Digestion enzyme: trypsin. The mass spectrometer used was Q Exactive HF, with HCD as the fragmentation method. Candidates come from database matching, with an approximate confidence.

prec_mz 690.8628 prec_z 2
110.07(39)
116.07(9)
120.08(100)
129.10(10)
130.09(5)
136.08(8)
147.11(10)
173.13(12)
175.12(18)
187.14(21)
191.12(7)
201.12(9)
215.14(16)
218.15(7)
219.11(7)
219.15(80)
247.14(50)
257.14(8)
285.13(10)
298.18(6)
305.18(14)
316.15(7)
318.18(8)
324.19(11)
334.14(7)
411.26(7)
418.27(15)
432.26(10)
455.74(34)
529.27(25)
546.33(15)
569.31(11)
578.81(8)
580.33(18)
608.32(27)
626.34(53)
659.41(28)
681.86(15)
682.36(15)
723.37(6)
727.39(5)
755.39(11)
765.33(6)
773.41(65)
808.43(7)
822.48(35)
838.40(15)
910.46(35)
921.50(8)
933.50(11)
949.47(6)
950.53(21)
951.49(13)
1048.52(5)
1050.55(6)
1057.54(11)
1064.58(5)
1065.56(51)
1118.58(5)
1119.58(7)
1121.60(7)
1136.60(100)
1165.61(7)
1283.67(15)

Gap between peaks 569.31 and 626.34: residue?
Gap: 57.03 | Match: glycine (G) | Residue mass: 57.02

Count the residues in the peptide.
Number of residues: 12.

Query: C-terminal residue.
R (arginine).

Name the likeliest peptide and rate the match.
{"(pyro)-QIVFHFGHGSLR": 0.99}

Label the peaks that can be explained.
110.07	immonium H
120.08	immonium F
173.13	int. SL-CO
175.12	y1
201.12	int. SL
219.15	int. VF-CO
247.14	int. VF
257.14	int. FH-CO
285.13	int. FH
324.19	b3
432.26	y4
455.74	y8^2+
529.27	y9^2+
569.31	y5
578.81	y10^2+
580.33	a5
608.32	b5
626.34	y6
681.86	precursor-H2O^2+
682.36	precursor-H2O^2+ isotope
727.39	a6
755.39	b6
773.41	y7
910.46	y8
949.47	b8
1057.54	y9